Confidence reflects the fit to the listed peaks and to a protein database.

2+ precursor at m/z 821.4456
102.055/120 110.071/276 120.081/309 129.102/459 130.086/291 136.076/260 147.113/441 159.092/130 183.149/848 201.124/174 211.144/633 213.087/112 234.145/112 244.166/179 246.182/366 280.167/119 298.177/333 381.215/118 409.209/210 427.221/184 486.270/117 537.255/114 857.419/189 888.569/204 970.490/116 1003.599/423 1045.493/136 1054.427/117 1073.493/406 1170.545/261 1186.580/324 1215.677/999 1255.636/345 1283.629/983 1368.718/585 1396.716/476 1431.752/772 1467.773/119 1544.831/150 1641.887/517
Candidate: PLSEPDDRYPLIVK
Conf.: high, 99%
Modifications: none
Elemental formula: C75H120N18O23
Theoretical neutral mass: 1640.8774 Da
Intensity explained: 84%
Measured neutral mass: 1640.877 Da
Termini: one end was not made by the enzyme
Fragment matches: 102.055: imm(E) | 129.102: y1-18 | 130.086: y1-17 | 136.076: imm(Y) | 147.113: y1 | 183.149: a2 | 201.124: int LS | 211.144: b2 | 213.087: int PD | 246.182: y2 | 280.167: b3-18 | 298.177: b3 | 409.209: b4-18 | 427.221: b4 | 537.255: b9^2+ | 888.569: y7 | 1003.599: y8 | 1045.493: a9 | 1073.493: b9 | 1170.545: b10 | 1215.677: y10 | 1255.636: a11 | 1283.629: b11 | 1368.718: a12 | 1396.716: b12 | 1431.752: y12 | 1544.831: y13 | 1641.887: precursor

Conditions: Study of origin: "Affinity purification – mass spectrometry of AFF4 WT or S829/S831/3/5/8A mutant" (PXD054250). The sample was taken from Homo sapiens. Conditions of this sample: strain: HEK293T; material: cells; treatment: insulin; dose: 100 nM; time: 30 min; extract: anti-FLAG immunoprecipitation. The peptides come from proteins digested with trypsin. The mass spectrometer used for acquisition was Orbitrap Fusion Lumos. Peaks come from MaxQuant's processed lists, in which most multiply charged fragments are given as 1+.